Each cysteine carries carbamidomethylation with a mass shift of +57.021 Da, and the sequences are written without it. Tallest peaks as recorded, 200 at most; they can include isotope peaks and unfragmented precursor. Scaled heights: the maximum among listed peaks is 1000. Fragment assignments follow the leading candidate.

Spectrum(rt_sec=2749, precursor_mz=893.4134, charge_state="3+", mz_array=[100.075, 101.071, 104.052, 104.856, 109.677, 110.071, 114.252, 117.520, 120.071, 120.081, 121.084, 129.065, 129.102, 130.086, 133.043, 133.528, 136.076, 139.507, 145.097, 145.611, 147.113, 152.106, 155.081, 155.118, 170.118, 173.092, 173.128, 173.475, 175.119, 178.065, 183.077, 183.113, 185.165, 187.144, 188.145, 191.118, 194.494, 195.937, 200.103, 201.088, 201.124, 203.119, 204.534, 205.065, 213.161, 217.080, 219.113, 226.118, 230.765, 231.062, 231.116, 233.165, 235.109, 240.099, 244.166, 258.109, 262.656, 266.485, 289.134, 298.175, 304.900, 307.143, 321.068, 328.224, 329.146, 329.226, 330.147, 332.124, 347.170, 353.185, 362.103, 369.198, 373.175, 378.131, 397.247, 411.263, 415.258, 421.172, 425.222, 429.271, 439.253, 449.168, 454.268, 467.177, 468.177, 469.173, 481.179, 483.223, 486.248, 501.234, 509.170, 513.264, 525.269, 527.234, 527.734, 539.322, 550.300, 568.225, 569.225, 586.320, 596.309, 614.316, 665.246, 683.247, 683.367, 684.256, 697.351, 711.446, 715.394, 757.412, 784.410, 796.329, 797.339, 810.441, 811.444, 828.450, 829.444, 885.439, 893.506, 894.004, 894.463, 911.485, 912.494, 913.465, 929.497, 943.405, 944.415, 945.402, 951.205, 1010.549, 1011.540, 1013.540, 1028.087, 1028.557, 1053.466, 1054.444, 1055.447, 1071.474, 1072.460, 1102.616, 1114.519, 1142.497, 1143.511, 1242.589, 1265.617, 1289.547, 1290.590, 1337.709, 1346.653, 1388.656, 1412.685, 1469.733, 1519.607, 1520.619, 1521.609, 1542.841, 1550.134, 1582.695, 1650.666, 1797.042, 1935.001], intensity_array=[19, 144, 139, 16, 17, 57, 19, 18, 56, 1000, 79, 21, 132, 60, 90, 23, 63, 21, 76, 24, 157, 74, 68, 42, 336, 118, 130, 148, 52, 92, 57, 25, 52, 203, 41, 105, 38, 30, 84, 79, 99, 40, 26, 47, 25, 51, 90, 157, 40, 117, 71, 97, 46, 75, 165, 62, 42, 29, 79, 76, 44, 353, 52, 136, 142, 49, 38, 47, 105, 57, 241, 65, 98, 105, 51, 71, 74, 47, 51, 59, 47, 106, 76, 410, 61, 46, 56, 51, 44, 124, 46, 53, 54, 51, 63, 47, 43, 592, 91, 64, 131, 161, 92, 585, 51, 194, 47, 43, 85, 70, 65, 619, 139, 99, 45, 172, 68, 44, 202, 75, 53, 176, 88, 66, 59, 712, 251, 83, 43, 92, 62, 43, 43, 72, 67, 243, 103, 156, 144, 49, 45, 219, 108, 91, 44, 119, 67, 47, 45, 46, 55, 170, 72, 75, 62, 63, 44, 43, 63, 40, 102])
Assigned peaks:
120.081 imm. F
943.405 y7
796.329 y6
568.225 y4
683.247 y5
467.177 y3
307.143 y2
944.415 y7 isotope
1054.444 y8-NH3
362.103 internal MDD
1142.497 y9
684.256 y5 isotope
911.485 b8-H2O
828.450 b7
614.316 b6
147.113 y1
226.118 b3-H2O
1071.474 y8
101.071 imm. Q
329.146 internal AEQ
104.052 imm. M
797.339 y6 isotope
328.224 internal LK[+86.0368]
129.102 y1-H2O
596.309 b6-H2O
173.128 internal TV-CO
501.234 b5
1289.547 y10
173.092 b2
231.062 internal DD
449.168 y3-H2O
191.118 internal FA-CO
347.170 internal FAQ
378.131 internal DDF
1055.447 y8-NH3 isotope
810.441 b7-H2O
201.124 internal TV
373.175 b4
665.246 y5-H2O
1010.549 b9-H2O
569.225 y4 isotope
219.113 internal FA
133.043 imm. C(cam)
912.494 b8-H2O isotope
200.103 internal AQ
201.088 internal AE
121.084 imm. F isotope
289.134 y2-H2O
145.097 a2
240.099 internal EQ-H2O
1520.619 y12 isotope
415.258 internal K[+86.0368]TV
1519.607 y12
1028.557 b9
411.263 internal LK[+86.0368]T-H2O
231.116 internal VM
155.081 b2-H2O
1053.466 y8-H2O
586.320 a6
1650.666 y13
527.734 y8-H2O++ isotope
1011.540 b9-NH3
258.109 internal EQ
1521.609 y12 2nd isotope
468.177 y3 isotope
130.086 y1-NH3
429.271 internal LK[+86.0368]T
929.497 b8
183.077 internal AE-H2O
321.068 internal CC
527.234 y8-H2O++
483.223 b5-H2O
397.247 internal K[+86.0368]TV-H2O
329.226 internal LK[+86.0368] isotope
509.170 internal MDDF
811.444 b7-H2O isotope
330.147 internal AEQ isotope
183.113 internal TV-H2O
Possible sequences:
* ATAEQLK[+86.0368]TVMDDFAQFLDTCCK | 0.90
Molecular formula: C114H180N28O40S3; Calculated mass: 2677.2074 Da; Error: +4.1 ppm; Backbone bonds with an ion: 18 of 21; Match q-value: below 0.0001; Taxon: Mus musculus; Measured neutral mass: 2677.218 Da; Stretches of unproven order: A1-T2, A3-E4

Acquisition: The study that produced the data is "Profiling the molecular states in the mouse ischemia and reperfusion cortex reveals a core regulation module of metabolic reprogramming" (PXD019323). The sample derives from Mus musculus. enzyme=trypsin. Instrument: Q Exactive Plus (fragmentation by HCD).